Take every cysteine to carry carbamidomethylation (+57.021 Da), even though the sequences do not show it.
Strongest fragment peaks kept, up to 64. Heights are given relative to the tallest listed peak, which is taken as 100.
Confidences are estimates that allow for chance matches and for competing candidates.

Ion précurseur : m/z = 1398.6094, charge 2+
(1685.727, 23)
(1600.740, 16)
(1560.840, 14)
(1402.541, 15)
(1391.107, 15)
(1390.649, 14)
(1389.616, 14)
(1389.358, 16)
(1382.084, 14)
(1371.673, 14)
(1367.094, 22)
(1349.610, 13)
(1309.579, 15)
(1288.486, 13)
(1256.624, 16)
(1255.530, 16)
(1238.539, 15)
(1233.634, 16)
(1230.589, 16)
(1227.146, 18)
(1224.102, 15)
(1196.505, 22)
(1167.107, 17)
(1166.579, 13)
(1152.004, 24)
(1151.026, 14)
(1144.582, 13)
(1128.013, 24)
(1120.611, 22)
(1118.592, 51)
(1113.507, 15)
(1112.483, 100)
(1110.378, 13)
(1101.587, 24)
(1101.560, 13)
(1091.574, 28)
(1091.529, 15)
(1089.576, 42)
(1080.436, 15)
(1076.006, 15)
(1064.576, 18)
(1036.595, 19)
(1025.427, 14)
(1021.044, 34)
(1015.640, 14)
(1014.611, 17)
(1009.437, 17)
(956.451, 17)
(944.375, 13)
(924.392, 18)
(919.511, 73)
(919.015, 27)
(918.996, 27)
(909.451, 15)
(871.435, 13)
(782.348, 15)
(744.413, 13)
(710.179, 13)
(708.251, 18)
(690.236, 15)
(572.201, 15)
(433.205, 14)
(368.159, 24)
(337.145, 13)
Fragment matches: 1196.505 y9, 1309.579 y10, 782.348 b7, 1112.483 b10
Candidates:
- YFNAGQTCVAPDYILCSQEM[+15.9949]QER (60%)

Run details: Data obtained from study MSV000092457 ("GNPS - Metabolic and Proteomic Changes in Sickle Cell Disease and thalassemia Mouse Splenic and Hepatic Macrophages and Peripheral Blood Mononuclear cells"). Derived from Mus musculus. The digesting enzyme was trypsin. The peptides were measured on timsTOF Pro 2.